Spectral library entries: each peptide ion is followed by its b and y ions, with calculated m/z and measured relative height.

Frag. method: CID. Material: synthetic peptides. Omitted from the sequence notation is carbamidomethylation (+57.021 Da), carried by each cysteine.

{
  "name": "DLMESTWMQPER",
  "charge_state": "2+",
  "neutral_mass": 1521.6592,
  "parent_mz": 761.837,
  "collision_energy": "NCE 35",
  "x": [401.214, 529.273, 660.313, 1122.459, 846.393, 994.401, 647.781, 1034.472, 863.360, 947.440, 1163.515, 489.201, 677.281, 704.323, 360.159, 576.233, 1348.555, 229.118, 1294.555, 304.162, 582.261],
  "i": [1000, 600, 540, 510, 360, 330, 260, 250, 200, 150, 120, 110, 70, 70, 50, 50, 40, 30, 30, 10, 10],
  "assignment": ["y3", "y4", "y5", "b9", "y6", "b8", "y10++", "y8", "b7", "y7", "y9", "b4", "b6", "y11++", "b3", "b5", "b11", "b2", "y10", "y2", "y9++"]
}

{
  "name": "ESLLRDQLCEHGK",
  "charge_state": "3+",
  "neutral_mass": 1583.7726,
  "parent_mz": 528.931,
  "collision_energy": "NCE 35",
  "x": [630.266, 436.208, 571.772, 684.856, 628.314, 743.350, 719.841, 470.236, 493.722, 315.637, 372.179, 714.378, 728.372, 341.193, 357.693, 204.134, 171.100, 443.250, 478.264, 691.330, 217.082, 421.722, 599.351, 558.279, 842.437, 871.409, 986.436, 235.622, 330.166],
  "i": [1000, 810, 700, 430, 370, 290, 280, 240, 210, 190, 190, 110, 110, 100, 100, 90, 80, 60, 50, 50, 30, 30, 30, 20, 20, 20, 20, 10, 10],
  "assignment": ["y5", "y7++", "y9++", "y11++", "y10++", "y6", "b12++", "y4", "y8++", "y5++", "y6++", "b6", "y12++", "y3", "b6++", "y2", "y3++", "b4", "b8++", "b11++", "b2", "b7++", "b5", "b9++", "b7", "y7", "y8", "y4++", "b3"]
}

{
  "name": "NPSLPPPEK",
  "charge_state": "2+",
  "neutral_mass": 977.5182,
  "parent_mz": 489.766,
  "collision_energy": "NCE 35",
  "x": [567.314, 432.745, 412.219, 680.398, 767.430, 212.103, 284.160, 470.261, 299.135, 373.208, 384.219, 832.420],
  "i": [1000, 240, 140, 120, 100, 80, 60, 50, 30, 20, 20, 10],
  "assignment": ["y5", "y8++", "b4", "y6", "y7", "b2", "y5++", "y4", "b3", "y3", "y7++", "b8"]
}